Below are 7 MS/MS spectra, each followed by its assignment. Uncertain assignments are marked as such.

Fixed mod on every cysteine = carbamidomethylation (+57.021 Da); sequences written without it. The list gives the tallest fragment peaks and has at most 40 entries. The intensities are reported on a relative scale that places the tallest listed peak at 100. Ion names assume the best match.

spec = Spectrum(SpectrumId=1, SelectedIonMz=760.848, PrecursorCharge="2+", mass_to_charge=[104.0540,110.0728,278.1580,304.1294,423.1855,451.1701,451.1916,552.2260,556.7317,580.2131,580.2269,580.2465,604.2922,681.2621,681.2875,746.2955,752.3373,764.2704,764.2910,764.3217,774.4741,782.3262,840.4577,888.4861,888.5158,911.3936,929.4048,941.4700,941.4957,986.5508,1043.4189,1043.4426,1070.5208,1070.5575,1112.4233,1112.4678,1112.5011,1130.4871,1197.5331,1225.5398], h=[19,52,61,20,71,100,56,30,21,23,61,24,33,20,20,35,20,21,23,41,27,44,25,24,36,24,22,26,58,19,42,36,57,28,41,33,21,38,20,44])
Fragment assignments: 104.05 = immonium M, 278.16 = y2, 556.73 = b9-H2O++, 752.34 = parent-NH3++, 1112.47 = b9-H2O, 1225.54 = b10-H2O
Best match: DQDEEDRELIMK [55%]

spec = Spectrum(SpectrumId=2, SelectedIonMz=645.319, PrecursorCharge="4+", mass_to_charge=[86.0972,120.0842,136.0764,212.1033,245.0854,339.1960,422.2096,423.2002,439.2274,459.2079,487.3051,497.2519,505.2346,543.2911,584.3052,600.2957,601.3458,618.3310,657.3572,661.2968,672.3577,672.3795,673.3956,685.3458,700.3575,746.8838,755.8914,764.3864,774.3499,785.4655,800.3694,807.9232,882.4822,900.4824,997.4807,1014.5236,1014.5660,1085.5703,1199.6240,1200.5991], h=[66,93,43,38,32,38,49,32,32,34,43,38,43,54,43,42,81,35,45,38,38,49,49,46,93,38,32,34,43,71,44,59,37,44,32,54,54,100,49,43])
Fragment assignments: 86.10 = immonium L/I, 136.08 = immonium Y, 212.10 = int(PN), 422.21 = b5-NH3, 439.23 = b5, 487.31 = y4, 543.29 = y10++, 584.31 = y5-NH3, 601.35 = y5, 661.30 = int(PNATYN), 672.38 = y6, 700.36 = y13++, 755.89 = y14-NH3++, 764.39 = y14++, 785.47 = y7, 800.37 = b8-NH3, 807.92 = y15++, 882.48 = y8-H2O, 900.48 = y8, 1014.52 = y9, 1085.57 = y10, 1199.62 = y11
Best match: VGPNATYNFSQSLNANDLANSRPK [99%]
Modified residues: none
Protein: Melanoma-associated antigen D1 (MAGED1, Q9Y5V3)

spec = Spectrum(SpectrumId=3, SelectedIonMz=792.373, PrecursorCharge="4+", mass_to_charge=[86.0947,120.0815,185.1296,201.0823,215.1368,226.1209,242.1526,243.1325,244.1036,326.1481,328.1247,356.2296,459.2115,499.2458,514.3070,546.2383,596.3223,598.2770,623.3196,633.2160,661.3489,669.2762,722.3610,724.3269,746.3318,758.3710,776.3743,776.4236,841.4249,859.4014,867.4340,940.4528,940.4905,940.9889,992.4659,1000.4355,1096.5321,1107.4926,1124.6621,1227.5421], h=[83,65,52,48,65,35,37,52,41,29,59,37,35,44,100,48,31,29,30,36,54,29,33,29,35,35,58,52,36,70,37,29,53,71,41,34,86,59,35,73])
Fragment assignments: 86.09 = immonium L/I, 120.08 = immonium F, 185.13 = b2, 459.21 = int(SEEL), 514.31 = y5, 746.33 = b7, 758.37 = y7-H2O, 859.40 = b8, 992.47 = y9, 1107.49 = y10
Best match: ALESSEELLETANQTLQAMDSEDFPQAAK [60%]

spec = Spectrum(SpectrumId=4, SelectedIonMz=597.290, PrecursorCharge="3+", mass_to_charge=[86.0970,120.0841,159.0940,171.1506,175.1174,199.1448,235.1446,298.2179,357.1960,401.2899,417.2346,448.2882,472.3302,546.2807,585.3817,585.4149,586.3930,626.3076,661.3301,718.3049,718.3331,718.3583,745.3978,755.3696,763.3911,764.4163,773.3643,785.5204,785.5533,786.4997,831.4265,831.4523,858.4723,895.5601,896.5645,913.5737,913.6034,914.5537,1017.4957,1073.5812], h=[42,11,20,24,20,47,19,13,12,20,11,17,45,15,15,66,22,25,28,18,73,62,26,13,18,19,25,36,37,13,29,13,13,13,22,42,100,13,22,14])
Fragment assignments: 86.10 = immonium L/I, 159.09 = immonium W, 175.12 = y1, 546.28 = y4, 626.31 = b5-H2O, 718.33 = y6, 773.36 = b6, 831.43 = y7, 1017.50 = y8
Best match: WTWAVEWLGDELER [90%]
Modified residues: none

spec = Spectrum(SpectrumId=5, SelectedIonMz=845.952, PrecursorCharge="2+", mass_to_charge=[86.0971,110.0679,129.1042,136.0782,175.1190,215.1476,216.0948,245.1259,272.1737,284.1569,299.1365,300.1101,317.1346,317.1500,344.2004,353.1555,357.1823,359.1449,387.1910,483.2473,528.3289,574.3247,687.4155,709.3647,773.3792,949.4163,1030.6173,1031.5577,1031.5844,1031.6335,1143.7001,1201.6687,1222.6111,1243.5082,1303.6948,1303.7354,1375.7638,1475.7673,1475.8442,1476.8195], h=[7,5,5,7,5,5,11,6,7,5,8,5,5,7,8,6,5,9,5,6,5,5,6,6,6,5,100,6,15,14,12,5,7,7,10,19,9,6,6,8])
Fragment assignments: 86.10 = immonium L/I, 175.12 = y1, 216.09 = b2, 245.13 = y2-NH3, 299.14 = b3-H2O, 317.15 = b3, 344.20 = y3-NH3, 574.32 = y6, 687.42 = y7, 1030.62 = y10, 1143.70 = y11, 1303.74 = y12
Best match: SQTACLPFVLAAAVSR [99%]
Modified residues: only the fixed ones
Protein: Histone-lysine N-methyltransferase EHMT1 (EHMT1, Q9H9B1)

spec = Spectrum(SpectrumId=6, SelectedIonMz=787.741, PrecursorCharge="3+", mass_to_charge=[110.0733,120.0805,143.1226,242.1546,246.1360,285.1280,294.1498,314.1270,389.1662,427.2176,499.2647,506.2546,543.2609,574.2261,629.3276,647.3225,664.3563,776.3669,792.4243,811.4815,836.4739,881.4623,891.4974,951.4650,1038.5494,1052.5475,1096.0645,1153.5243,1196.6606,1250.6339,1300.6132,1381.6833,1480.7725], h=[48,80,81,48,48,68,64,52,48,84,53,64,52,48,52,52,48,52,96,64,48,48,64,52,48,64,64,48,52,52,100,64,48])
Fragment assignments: 110.07 = immonium H, 120.08 = immonium F, 427.22 = int(SPEL), 664.36 = y5, 792.42 = y6, 881.46 = b8, 891.50 = y7, 1038.55 = y8, 1052.55 = y17++, 1096.06 = y18++, 1381.68 = y11, 1480.77 = y12
Best match: AVSPELFHVIDDFVQFQLEK [90%]
Modified residues: none
Protein: Endoribonuclease Dicer (DICER1, Q9UPY3)

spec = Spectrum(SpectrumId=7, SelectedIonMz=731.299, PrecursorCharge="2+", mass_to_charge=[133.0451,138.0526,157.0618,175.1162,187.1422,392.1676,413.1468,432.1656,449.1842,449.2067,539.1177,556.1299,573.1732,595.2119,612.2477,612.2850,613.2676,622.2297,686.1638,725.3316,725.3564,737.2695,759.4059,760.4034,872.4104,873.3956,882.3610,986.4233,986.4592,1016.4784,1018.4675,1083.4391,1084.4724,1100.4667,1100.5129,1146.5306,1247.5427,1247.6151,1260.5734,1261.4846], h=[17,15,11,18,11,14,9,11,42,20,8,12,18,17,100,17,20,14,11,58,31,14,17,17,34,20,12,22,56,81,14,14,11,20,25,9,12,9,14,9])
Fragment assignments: 175.12 = y1, 392.17 = y3, 432.17 = y4-NH3, 449.18 = y4, 573.17 = b5-NH3, 612.25 = y5, 725.33 = y6, 737.27 = b6, 872.41 = y7, 986.46 = y8, 1083.44 = y9-NH3, 1100.51 = y9
Best match: NSCNNFIYGGCR [99%]
Modified residues: only the fixed ones
Protein: Kunitz-type protease inhibitor 2 (SPINT2, O43291)

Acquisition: Sampled organism(s): Homo sapiens. Protein cleavage by trypsin. Note that the instrument was TripleTOF 5600.